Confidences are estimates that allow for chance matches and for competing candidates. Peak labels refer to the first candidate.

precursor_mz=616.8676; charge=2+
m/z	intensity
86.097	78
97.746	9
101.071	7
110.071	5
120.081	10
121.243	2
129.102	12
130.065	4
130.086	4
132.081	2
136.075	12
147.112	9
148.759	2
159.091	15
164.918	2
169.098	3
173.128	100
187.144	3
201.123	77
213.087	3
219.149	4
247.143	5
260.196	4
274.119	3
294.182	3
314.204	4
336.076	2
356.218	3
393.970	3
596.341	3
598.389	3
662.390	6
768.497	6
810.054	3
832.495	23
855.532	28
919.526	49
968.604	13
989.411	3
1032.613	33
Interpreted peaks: y1 147.112, y2 260.196, y6 662.390, y8 832.495, y9 919.526, y10 1032.613, b2 201.123, b3 314.204, y1-H2O 129.102, y1-NH3 130.086, y6-CH4SO 598.389, y8-CH4SO 768.497, y9-CH4SO 855.532, a2 173.128, immonium L/I 86.097
Candidates, best first:
  TVISGLAM(ox)LALK	0.99
Formula: C55H101N13O16S | Precursor error: -0.3 ppm | Cleavages seen: 6 of 11 | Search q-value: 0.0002 | Protein match: Protein involved in gliding motility SprD (SAMN05444388_108159, A0A1M5RII7) | Organism: Flavobacterium johnsoniae

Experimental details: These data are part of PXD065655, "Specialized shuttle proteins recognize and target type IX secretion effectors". Sample organism: Flavobacterium johnsoniae. Protease for the digest: trypsin. Analysis was carried out on Q Exactive Plus. The peak lists were processed by MaxQuant, which moves fragments of known charge to their 1+ m/z.